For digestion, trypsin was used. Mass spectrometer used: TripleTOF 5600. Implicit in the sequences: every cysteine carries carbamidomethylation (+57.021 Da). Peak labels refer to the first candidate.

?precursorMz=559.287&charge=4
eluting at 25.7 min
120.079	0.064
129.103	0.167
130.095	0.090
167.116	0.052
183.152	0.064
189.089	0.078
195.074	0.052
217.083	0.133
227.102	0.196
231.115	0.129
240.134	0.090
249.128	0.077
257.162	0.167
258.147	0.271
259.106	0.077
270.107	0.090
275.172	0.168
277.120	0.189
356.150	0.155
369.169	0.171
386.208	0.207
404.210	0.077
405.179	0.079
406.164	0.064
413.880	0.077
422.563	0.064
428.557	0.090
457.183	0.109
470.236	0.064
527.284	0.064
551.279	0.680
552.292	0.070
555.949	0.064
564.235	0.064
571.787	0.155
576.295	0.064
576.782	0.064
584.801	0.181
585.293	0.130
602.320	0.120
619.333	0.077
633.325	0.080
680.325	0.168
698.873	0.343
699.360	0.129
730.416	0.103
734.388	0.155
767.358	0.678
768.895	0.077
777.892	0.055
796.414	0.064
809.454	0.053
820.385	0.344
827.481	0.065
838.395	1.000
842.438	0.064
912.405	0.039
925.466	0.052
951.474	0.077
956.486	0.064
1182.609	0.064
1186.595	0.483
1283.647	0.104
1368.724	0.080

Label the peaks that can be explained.
275.172 -> y2 +QK; 404.210 -> y3 +E; 551.279 -> y4 +F; 680.325 -> y5 +E; 767.358 -> y6 +S; 838.395 -> y7 +A; 951.474 -> y8 +I; 129.103 -> b2^2 +KK; 602.320 -> b5 +DET; 730.416 -> b6 +K; 956.486 -> b8 +PE; 1186.595 -> b10 +ET; 1283.647 -> b11 +P; 428.557 -> b11^3; 698.873 -> b12^2 +I; 734.388 -> b13^2 +A; 777.892 -> b14^2 +S; 842.438 -> b15^2 +E; 257.162 -> y2-H2O; 258.147 -> y2-NH3; 386.208 -> y3-H2O; 820.385 -> y7-H2O; 585.293 -> b5-NH3; 809.454 -> b7-H2O; 470.236 -> b8-NH3^2; 584.801 -> b10-H2O^2; 633.325 -> b11-H2O^2; 768.895 -> b14-H2O^2; 189.089 -> int(SE-CO); 217.083 -> int(SE); 227.102 -> int(PE); 259.106 -> int(EF-H2O); 277.120 -> int(EF); 405.179 -> int(FEQ); 406.164 -> int(EFE); 120.079 -> Imm-F

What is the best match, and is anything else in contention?
- KKDETKPEETPIASEFEQK: 0.99

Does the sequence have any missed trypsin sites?
2 found, after K1 and K2.

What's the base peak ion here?
mz=838.395; ion=y7; description=the last 7 residues (ASEFEQK), charge 1+

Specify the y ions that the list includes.
y2, y3, y4, y5, y6, y7 and y8.

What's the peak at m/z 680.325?
The identity of the m/z 680.325 peak is y5: the last 5 residues (EFEQK), charge 1+.